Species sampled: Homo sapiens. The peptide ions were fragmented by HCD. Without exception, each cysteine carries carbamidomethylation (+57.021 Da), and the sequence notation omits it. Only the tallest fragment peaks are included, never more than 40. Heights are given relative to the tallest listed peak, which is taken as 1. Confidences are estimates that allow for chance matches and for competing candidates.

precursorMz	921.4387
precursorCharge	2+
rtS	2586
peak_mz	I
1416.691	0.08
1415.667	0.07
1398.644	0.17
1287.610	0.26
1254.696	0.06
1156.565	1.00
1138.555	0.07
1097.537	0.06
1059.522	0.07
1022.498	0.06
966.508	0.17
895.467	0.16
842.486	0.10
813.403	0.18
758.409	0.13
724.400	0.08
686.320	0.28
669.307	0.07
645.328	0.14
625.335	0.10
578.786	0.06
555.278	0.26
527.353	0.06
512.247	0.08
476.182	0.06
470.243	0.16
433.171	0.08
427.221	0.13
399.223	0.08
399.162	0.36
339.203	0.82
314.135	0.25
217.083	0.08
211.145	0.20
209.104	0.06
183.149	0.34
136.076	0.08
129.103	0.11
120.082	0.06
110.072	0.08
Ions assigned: y4 at 399.162, y5 +I at 512.247, y6 +L at 625.335, y7 +V at 724.400, y10 +YGD at 1059.522, y11 +P at 1156.565, y11(2+) at 578.786, y12 +M at 1287.610, y13 +Q at 1415.667, y15(2+) +PI at 813.403, b2 +TD at 217.083, b3 +P at 314.135, b4 +I at 427.221, b5 +Q at 555.278, b6 +M at 686.320, y11-H2O at 1138.555, y13-NH3 at 1398.644, a4 at 399.223, internal PI-CO at 183.149, internal HA at 209.104, internal PI at 211.145, internal PIQ at 339.203, internal PYGD at 433.171, internal PIQM at 470.243, internal PYGDVL at 645.328, imm. H at 110.072, imm. Y at 136.076
Peptide candidates:
1) TDPIQMPYGDVLIHAGD, 99%
Mods: none | Molecular formula: C81H124N20O27S | Precursor mass error: -2.0 ppm | From protein: Metallophosphoesterase domain-containing protein 1 (MPPED1, O15442) | Protein positions: 102-118 | Neutral mass: 1840.863 Da | Order taken from the database: T1-D2, Y8-D10, H14-D17